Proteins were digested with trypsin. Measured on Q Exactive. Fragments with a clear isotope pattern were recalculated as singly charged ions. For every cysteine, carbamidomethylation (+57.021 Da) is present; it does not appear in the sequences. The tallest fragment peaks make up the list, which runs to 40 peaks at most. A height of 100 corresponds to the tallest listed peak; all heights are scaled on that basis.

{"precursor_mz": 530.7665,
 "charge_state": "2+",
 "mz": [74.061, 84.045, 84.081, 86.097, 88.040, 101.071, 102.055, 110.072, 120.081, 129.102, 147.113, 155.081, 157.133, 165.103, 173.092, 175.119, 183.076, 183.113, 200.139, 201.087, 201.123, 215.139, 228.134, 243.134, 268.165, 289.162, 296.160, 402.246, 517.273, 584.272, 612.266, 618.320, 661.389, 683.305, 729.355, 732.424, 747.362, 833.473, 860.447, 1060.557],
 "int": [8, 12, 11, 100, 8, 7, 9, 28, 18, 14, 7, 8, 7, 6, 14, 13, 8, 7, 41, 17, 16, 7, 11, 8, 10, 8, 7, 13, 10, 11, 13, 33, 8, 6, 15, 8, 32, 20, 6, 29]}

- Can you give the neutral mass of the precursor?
  1059.518 Da, which is the difference m/z − 1.00728 multiplied by 2.

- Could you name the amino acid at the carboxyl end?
  Arginine (R)

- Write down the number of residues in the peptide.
  A total of 9 residues.

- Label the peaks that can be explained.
  74.061 is imm T | 84.045 is imm E-H2O | 86.097 is imm L/I | 88.040 is imm D | 102.055 is a1 | 173.092 is a2 | 175.119 is y1 | 183.076 is b2-H2O | 200.139 is internal IN-CO | 201.087 is b2 | 215.139 is internal IE-CO | 228.134 is internal IN | 243.134 is internal IE | 289.162 is y2 | 296.160 is b3-H2O | 402.246 is y3 | 517.273 is y4 | 618.320 is y5 | 729.355 is y6-H2O | 747.362 is y6 | 860.447 is y7

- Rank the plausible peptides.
  EAIETDINR
Probability: 99%
Runners-up: nothing close

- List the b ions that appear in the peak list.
  b2.

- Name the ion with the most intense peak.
  That peak, m/z 86.097, is imm L/I: the immonium ion of leucine or isoleucine.

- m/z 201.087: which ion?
  You are looking at b2 at m/z 201.087, which corresponds to the first 2 residues (EA), charge 1+.